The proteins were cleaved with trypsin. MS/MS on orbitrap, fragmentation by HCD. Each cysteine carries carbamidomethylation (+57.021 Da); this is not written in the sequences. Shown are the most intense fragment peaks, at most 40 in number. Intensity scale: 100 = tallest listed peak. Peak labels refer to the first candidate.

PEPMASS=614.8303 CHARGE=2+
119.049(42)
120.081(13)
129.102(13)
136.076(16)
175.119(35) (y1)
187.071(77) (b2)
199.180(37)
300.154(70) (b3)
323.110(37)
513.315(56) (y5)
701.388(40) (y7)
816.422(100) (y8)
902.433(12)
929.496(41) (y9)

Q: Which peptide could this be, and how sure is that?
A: GELIDSTPGLAR
Posterior probability: 99%
Runners-up: none found

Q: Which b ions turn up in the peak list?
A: b2 and b3.

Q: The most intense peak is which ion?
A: The ion y8 gives the peak at m/z 816.422; it corresponds to the last 8 residues (DSTPGLAR), charge 1+.